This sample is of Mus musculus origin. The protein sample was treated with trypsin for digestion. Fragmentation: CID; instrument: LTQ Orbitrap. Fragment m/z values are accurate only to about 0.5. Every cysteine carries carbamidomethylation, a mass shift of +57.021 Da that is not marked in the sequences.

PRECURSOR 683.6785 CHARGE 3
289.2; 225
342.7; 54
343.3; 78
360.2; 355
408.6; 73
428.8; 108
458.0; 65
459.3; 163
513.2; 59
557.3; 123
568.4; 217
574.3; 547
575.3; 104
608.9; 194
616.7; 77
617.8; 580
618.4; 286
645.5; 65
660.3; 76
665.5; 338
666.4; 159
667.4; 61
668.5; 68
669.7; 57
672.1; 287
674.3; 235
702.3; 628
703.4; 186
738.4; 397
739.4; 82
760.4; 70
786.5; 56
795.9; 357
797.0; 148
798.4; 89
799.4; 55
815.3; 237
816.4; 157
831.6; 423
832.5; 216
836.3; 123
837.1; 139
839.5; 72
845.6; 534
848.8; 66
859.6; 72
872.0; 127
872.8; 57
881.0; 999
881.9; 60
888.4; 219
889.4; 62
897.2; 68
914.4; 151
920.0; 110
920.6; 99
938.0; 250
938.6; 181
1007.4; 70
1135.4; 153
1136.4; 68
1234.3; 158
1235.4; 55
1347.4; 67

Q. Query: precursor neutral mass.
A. 2048.014 Da, the result of (m/z minus 1.00728) times 3.

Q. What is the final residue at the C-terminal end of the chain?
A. R, arginine.

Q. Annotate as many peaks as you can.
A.
289.2,y2+ +NR
360.2,y3+ +A
459.3,y4+ +V
574.3,y5+ +D
702.3,y6+ +Q
815.3,y7+ +L
914.4,y8+ +V
458.0,y8++
557.3,b5+
1007.4,b9+
1135.4,b10+ +Q
568.4,b10++
617.8,b11++ +V
674.3,b12++ +L
738.4,b13++ +Q
795.9,b14++ +D
845.6,b15++ +V
881.0,b16++ +A
938.0,b17++ +N
798.4,y7-NH3+
608.9,b11-H2O++
665.5,b12-H2O++
872.0,b16-H2O++
575.3,y5+ isotope
799.4,y7-NH3+ isotope
816.4,y7+ isotope
1136.4,b10+ isotope

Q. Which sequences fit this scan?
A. DAKLESDTFQVLQDVANR (99%)

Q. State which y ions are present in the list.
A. y2, y3, y4, y5, y6, y7 and y8.

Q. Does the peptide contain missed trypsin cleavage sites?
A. The chain stayed uncut after K3, which makes 1.

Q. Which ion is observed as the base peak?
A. The ion b16++ gives the peak at m/z 881.0; it corresponds to the first 16 residues (DAKLESDTFQVLQDVA), charge 2+.

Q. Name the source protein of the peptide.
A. transketolase (Tktl2, A0A0R4J2A3), residues 6 to 23.